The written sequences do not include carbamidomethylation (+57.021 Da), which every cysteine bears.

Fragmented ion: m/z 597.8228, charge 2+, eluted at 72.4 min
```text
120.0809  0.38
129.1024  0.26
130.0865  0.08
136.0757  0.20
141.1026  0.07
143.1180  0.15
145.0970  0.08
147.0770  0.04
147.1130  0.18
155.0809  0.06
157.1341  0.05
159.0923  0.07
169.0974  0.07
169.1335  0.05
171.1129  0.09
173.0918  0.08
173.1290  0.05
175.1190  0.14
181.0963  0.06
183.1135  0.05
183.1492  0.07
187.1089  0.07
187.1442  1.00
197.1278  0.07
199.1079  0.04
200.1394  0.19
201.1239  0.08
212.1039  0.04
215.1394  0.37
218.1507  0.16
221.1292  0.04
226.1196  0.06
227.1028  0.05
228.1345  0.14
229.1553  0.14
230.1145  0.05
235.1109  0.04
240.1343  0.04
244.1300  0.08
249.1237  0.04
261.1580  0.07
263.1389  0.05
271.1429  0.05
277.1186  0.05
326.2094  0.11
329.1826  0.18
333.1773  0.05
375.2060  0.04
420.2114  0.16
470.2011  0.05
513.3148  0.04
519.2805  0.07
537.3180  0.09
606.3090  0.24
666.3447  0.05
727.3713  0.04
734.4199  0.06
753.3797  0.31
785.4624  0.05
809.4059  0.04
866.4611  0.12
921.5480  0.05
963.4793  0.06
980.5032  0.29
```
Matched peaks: {"y1 +K": 147.1130, "y2 +A": 218.1507, "y3 +D": 333.1773, "y4 +S": 420.2114, "y5 +V": 519.2805, "y6 +S": 606.3090, "y7 +F": 753.3797, "y8 +L": 866.4611, "y9 +N": 980.5032, "b2 +TL": 215.1394, "b3 +N": 329.1826, "y1-H2O": 129.1024, "y1-NH3": 130.0865, "y2-H2O": 200.1394, "y2-NH3": 201.1239, "y9-NH3": 963.4793, "b2-H2O": 197.1278, "a2": 187.1442, "internal-SV-H2O": 169.0974, "internal-SV": 187.1089, "internal-LN": 228.1345, "internal-LF": 261.1580, "internal-NLF": 375.2060, "imm F": 120.0809}
Proposed peptide: TLNLFSVSDAK
Reliability: high, 99%
Molecular formula: C53H87N13O18
Error: +1.5 ppm
Neutral mass: 1193.631 Da

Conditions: Sample from Sporothrix sp. The digest was prepared with trypsin. Spectra from Orbitrap Exploris 480, fragmentation method HCD.